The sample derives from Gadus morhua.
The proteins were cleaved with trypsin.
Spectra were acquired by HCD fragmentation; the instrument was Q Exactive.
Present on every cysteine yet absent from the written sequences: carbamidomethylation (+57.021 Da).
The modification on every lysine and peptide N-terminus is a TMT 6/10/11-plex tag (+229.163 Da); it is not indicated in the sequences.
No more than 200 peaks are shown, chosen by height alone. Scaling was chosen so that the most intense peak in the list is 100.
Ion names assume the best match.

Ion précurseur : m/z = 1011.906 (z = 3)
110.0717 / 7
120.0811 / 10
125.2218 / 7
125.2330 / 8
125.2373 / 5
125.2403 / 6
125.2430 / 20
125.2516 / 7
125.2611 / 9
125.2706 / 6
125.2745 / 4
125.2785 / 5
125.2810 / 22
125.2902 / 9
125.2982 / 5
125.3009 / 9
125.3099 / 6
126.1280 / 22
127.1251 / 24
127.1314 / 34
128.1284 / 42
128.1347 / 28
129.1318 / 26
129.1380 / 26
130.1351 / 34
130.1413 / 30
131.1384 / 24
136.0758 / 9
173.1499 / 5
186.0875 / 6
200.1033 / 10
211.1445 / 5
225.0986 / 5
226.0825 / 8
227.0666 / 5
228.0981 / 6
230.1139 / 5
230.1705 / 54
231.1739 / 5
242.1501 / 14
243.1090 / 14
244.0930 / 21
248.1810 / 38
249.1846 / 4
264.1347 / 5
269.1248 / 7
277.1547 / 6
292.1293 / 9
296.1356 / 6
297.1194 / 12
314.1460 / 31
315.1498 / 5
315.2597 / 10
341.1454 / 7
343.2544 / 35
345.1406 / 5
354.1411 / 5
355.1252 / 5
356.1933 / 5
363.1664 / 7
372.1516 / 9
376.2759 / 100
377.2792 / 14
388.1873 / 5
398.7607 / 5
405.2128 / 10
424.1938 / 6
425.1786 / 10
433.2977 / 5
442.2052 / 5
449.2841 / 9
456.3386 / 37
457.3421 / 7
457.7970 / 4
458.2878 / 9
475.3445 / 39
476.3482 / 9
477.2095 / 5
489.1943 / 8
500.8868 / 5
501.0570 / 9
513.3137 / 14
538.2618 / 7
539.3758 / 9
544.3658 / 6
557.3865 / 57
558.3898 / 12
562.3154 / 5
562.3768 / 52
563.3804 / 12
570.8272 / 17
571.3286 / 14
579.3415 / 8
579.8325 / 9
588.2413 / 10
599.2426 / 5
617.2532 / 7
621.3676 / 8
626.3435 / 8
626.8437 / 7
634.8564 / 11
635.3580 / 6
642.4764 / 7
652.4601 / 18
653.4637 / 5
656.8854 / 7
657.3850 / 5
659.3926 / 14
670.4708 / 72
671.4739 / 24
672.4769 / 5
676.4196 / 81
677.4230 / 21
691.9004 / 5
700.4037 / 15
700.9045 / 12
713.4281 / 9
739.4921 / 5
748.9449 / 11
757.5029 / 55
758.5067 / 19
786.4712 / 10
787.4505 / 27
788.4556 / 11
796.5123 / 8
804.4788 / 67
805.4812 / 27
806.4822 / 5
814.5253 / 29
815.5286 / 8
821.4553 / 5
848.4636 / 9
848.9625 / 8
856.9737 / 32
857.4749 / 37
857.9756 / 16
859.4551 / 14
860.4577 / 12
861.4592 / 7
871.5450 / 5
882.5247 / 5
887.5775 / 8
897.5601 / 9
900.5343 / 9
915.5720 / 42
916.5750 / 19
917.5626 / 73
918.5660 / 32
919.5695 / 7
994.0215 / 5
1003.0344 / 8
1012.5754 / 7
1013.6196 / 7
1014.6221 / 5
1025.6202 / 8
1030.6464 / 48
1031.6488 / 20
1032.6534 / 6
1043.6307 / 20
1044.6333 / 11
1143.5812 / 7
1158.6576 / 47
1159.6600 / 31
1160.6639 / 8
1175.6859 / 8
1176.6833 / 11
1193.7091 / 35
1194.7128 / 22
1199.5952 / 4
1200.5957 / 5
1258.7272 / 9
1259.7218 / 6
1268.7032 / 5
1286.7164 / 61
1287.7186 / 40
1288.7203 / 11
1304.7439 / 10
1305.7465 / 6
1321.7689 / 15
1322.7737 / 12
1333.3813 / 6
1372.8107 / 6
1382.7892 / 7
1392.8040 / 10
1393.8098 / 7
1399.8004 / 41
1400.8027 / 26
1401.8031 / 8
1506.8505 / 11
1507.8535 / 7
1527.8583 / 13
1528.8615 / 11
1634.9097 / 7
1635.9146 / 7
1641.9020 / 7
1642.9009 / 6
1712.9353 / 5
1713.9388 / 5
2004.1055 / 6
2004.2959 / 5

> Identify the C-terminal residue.
K, lysine.

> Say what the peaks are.
376.2759 = y1, 475.3445 = y2, 562.3768 = y3, 676.4196 = y4, 804.4788 = y5, 917.5626 = y6, 1030.6464 = y7, 1193.7091 = y8, 1321.7689 = y9, 1392.8040 = y10, 1506.8505 = y11, 1634.9097 = y12, 343.2544 = b1, 456.3386 = b2, 557.3865 = b3, 670.4708 = b4, 757.5029 = b5, 814.5253 = b6, 915.5720 = b7, 1043.6307 = b8, 1158.6576 = b9, 1286.7164 = b10, 1399.8004 = b11, 1527.8583 = b12, 1641.9020 = b13, 1712.9353 = b14, 544.3658 = y3-H2O, 659.3926 = y4-NH3, 786.4712 = y5-H2O, 787.4505 = y5-NH3, 900.5343 = y6-NH3, 1013.6196 = y7-NH3, 1176.6833 = y8-NH3, 1304.7439 = y9-NH3, 539.3758 = b3-H2O, 652.4601 = b4-H2O, 739.4921 = b5-H2O, 796.5123 = b6-H2O, 897.5601 = b7-H2O, 1025.6202 = b8-H2O, 1268.7032 = b10-H2O, 315.2597 = a1, 642.4764 = a4, 887.5775 = a7, 1258.7272 = a10, 186.0875 = int(NA), 200.1033 = int(AQ), 230.1139 = int(TQ), 242.1501 = int(QI), 243.1090 = int(QN), 244.0930 = int(QD), 264.1347 = int(QY-CO), 277.1547 = int(YL), 292.1293 = int(QY), 314.1460 = int(QNA), 345.1406 = int(TQD), 356.1933 = int(IQN), 363.1664 = int(AQY), 372.1516 = int(QDQ), 405.2128 = int(QYL), 442.2052 = int(QNAQ), 477.2095 = int(NAQY), 136.0758 = imm. Y, 230.1705 = intact tag, 126.1280 = tag reporter, 127.1251 = tag reporter, 127.1314 = tag reporter, 128.1284 = tag reporter, 128.1347 = tag reporter, 129.1318 = tag reporter, 129.1380 = tag reporter, 130.1351 = tag reporter, 130.1413 = tag reporter, 131.1384 = tag reporter, 231.1739 = intact tag 13C, 315.1498 = int(QNA) 13C, 377.2792 = y1 13C, 457.3421 = b2 13C, 476.3482 = y2 13C, 558.3898 = b3 13C, 563.3804 = y3 13C, 653.4637 = b4-H2O 13C, 671.4739 = b4 13C, 672.4769 = b4 13C2, 677.4230 = y4 13C, 758.5067 = b5 13C, 788.4556 = y5-NH3 13C, 805.4812 = y5 13C, 806.4822 = y5 13C2, 815.5286 = b6 13C, 916.5750 = b7 13C, 918.5660 = y6 13C, 919.5695 = y6 13C2, 1014.6221 = y7-NH3 13C, 1031.6488 = y7 13C, 1032.6534 = y7 13C2, 1044.6333 = b8 13C, 1159.6600 = b9 13C, 1160.6639 = b9 13C2, 1194.7128 = y8 13C, 1259.7218 = a10 13C, 1287.7186 = b10 13C, 1288.7203 = b10 13C2, 1305.7465 = y9-NH3 13C, 1322.7737 = y9 13C, 1393.8098 = y10 13C, 1400.8027 = b11 13C, 1401.8031 = b11 13C2, 1507.8535 = y11 13C, 1528.8615 = b12 13C, 1635.9146 = y12 13C, 1642.9009 = b13 13C, 1713.9388 = b14 13C

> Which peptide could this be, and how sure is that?
IITISGTQDQIQNAQYLLQNSVK (prob. 99%)

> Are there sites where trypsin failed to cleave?
No site was missed.

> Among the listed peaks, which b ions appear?
b1, b2, b3, b4, b5, b6, b7, b8, b9, b10, b11, b12, b13 and b14.

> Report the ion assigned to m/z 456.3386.
At m/z 456.3386: b2, corresponding to the first 2 residues (II), charge 1+.